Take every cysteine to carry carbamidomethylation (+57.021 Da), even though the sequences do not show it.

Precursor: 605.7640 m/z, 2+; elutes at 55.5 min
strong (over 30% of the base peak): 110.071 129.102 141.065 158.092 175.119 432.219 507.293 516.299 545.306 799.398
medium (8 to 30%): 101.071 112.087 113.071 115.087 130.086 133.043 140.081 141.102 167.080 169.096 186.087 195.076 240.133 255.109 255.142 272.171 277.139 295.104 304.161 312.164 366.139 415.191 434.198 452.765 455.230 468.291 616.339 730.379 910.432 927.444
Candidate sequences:
#1 NAQS(ph)NALQER - 0.99
Molecular formula: C44H76N17O21P
Precursor error: -0.4 ppm
Matched intensity: 47%
Protein match: Cation-independent mannose-6-phosphate receptor (IGF2R, P11717)
Residues: 2437-2446
Protein's organism: Homo sapiens
Order not fixed by the main ion series: N1-A2, Q3-S4
Annotation: 175.119: y1 +R | 304.161: y2 +E | 432.219: y3 +Q | 545.306: y4 +L | 616.339: y5 +A | 730.379: y6 +N | 186.087: b2 +NA | 415.191: y3-NH3 | 799.398: y7-H3PO4 | 158.092: a2 | 101.071: immonium Q | 112.087: immonium R-NH3

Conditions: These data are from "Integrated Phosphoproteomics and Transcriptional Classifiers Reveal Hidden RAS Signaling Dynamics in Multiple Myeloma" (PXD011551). Species: Homo sapiens. Conditions of this sample: health: multiple myeloma; strain: MM.1S; extract: phosphopeptide enrichment (Fe3+-IMAC). The digest was prepared with trypsin. Fragment spectra were generated by HCD and measured on Q Exactive Plus.